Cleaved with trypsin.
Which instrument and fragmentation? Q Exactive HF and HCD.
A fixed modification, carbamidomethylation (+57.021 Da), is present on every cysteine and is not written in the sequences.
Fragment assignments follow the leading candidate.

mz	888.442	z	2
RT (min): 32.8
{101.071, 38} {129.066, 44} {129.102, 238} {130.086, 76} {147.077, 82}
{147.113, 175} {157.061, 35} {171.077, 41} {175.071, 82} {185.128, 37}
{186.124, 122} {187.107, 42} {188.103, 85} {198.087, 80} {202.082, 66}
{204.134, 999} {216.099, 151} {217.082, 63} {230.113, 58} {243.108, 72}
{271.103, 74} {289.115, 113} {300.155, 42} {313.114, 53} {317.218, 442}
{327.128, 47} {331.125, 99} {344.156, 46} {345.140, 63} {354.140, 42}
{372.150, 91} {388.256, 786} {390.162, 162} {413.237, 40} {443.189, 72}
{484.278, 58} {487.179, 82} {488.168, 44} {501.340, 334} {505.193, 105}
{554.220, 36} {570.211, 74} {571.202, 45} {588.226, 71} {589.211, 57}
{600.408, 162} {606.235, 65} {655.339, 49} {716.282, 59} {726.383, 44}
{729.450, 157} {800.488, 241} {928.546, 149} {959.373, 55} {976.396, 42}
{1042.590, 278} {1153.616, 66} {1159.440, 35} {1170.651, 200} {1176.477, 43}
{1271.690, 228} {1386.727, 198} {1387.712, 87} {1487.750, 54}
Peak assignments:
204.134,y_2
388.256,y_4
317.218,y_3
501.340,y_5
1042.590,y_10
800.488,y_8
129.102,y_1-H2O
1271.690,y_12
1170.651,y_11
1386.727,y_13
147.113,y_1
600.408,y_6
390.162,b_4
729.450,y_7
216.099,int. NT
928.546,y_9
186.124,y_2-H2O
289.115,b_3
505.193,b_5
331.125,int. NTD
372.150,b_4-H2O
188.103,int. NT-CO
175.071,b_2
487.179,b_5-H2O
147.077,a_2
198.087,int. NT-H2O
130.086,y_1-NH3
271.103,b_3-H2O
243.108,int. QN
443.189,int. NQAE
588.226,b_6-H2O
1153.616,y_11-NH3
202.082,int. SN
606.235,b_6
217.082,int. TD
345.140,int. DTQ
716.282,b_7-H2O
230.113,int. TQ
589.211,b_6-NH3
959.373,b_9-NH3
313.114,int. NTD-H2O
327.128,int. DTQ-H2O
344.156,int. TQN
1176.477,b_11
976.396,b_9
187.107,y_2-NH3
300.155,int. AEV
413.237,int. AEVI
101.071,immonium Q
185.128,int. IA
1159.440,b_11-NH3
157.061,b_2-H2O
First choice: SSNTDTQNQAEVIALGK, very strong
Modified residues: none; Formula: C72H122N22O30; Intensity explained: 92%; Backbone bonds with an ion: 15 of 16; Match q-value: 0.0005; Observed mass: 1774.869 Da; Order not fixed by the main ion series: none